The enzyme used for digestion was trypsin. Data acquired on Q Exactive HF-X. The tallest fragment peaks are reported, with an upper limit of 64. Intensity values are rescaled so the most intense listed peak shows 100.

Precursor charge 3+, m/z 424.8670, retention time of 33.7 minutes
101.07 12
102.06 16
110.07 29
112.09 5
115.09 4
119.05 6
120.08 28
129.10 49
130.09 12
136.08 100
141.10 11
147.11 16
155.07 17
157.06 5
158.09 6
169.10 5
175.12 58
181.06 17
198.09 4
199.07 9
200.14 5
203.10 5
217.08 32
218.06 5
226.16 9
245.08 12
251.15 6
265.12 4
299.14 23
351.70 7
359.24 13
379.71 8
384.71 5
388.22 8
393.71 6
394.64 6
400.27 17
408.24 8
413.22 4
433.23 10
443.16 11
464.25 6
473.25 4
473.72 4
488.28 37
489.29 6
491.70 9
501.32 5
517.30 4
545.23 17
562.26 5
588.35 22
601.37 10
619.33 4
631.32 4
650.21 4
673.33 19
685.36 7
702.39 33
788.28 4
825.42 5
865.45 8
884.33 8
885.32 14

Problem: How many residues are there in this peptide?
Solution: Residue count: 10.

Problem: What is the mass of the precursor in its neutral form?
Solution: 1271.579 Da, where the mass equals 3 times (m/z − 1.00728).

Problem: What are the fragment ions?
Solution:
175.12 y1
400.27 y3
501.32 y4
588.35 y5
702.39 y6
351.70 y6²⁺
865.45 y7
433.23 y7²⁺
245.08 b2
158.09 y1-NH3
685.36 y6-NH3
217.08 a2
102.06 immonium E
112.09 immonium R-NH3
136.08 immonium Y

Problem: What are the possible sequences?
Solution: DEYYNSTPKR
Confidence: 99%

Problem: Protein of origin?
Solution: Dolichyl-diphosphooligosaccharide--protein glycosyltransferase subunit DAD1 (DPMN_070526, A0A9D3Z643, Dreissena polymorpha), residues 14 to 23.

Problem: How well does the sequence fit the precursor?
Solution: The calculated m/z equals 424.8667; accordingly, the error equals +0.7 ppm.